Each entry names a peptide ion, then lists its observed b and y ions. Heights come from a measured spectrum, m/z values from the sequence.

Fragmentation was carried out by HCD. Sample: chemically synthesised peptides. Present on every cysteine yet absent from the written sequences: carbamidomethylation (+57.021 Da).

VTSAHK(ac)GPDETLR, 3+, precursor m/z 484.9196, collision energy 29
175.119;5 y1
201.123;16 b2
288.203;2 y2
365.690;4 y6++
389.251;6 y3
479.254;5 y8++
518.293;12 y4
547.783;44 y9++
583.302;13 y10++
626.818;76 y11++
633.320;6 y5
677.341;100 y12++
723.378;3 b7
730.373;14 y6
787.394;51 y7
957.500;25 y8
1094.559;2 y9

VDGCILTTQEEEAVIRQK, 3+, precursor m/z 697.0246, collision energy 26
147.113;3 y1
215.103;26 b2
272.124;7 b3
275.171;2 y2
431.272;6 y3
432.155;12 b4
544.357;7 y4
545.239;6 b5
615.328;4 y10++
643.425;4 y5
658.323;3 b6
665.852;16 y11++
714.462;5 y6
716.376;53 y12++
772.918;100 y13++
829.460;59 y14++
843.505;4 y7
909.475;10 y15++
937.986;65 y16++
972.547;4 y8
995.499;47 y17++
1101.590;4 y9
1229.648;2 y10
1330.696;3 y11
1431.744;3 y12

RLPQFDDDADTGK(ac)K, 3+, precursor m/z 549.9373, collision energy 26
147.113;6 y1
238.147;1 y4++
248.156;9 b4++
270.192;44 b2
295.661;1 y5++
317.218;6 y2
321.690;4 b5++
331.179;1 y6++
367.245;5 b3
374.240;23 y3
379.203;2 b6++
388.693;3 y7++
436.717;4 b7++
446.206;2 y8++
475.287;43 y4
494.230;6 b8++
495.304;100 b4
503.720;2 y9++
529.749;7 b9++
577.254;5 y10++
590.314;64 y5
637.786;4 b11++
642.372;22 b5
661.352;35 y6
689.810;5 y12++
757.399;18 b6
776.378;28 y7
872.426;11 b7
891.405;36 y8
987.453;29 b8
1006.432;26 y9
1058.490;5 b9
1153.501;8 y10
1173.517;4 b10